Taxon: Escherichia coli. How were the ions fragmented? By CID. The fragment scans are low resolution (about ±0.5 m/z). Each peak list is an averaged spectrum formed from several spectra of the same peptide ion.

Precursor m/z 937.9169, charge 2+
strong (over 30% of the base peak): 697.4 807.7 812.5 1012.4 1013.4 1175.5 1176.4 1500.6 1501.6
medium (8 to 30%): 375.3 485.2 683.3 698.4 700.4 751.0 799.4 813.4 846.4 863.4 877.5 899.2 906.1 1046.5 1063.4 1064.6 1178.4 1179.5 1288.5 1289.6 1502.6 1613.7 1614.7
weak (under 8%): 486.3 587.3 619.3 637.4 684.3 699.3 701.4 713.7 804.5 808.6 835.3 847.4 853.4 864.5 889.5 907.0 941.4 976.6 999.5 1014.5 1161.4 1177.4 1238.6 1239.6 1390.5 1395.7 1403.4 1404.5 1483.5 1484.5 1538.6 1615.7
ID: NM[Oxidation]LPDLYAEDPDFYR [99%]
PTMs: oxidation on M2; Elemental formula: C84H119N19O28S; Bond coverage: 9 of 14; Protein: Constitutive lysine decarboxylase (ldcC, P52095); Order taken from the database: N1-M2, P4-D5, P11-D12, F13-R15
Matched peaks:
- 485.2: y(3)
- 697.4: y(5)
- 812.5: y(6)
- 941.4: y(7)
- 1012.4: y(8)
- 1175.5: y(9)
- 1288.5: y(10)
- 1500.6: y(12)
- 751.0: y(12)++
- 1613.7: y(13)
- 807.7: y(13)++
- 375.3: b(3)
- 587.3: b(5)
- 700.4: b(6)
- 863.4: b(7)
- 1063.4: b(9)
- 1178.4: b(10)
- 1390.5: b(12)
- 1483.5: y(12)-NH3
- 683.3: b(6)-NH3
- 846.4: b(7)-NH3
- 1046.5: b(9)-NH3
- 1161.4: b(10)-NH3
- 835.3: a(7)
- 486.3: y(3) M+1
- 684.3: b(6)-NH3 M+1
- 698.4: y(5) M+1
- 701.4: b(6) M+1
- 813.4: y(6) M+1
- 847.4: b(7)-NH3 M+1
- 864.5: b(7) M+1
- 1013.4: y(8) M+1
- 1064.6: b(9) M+1
- 1176.4: y(9) M+1
- 1179.5: b(10) M+1
- 1484.5: y(12)-NH3 M+1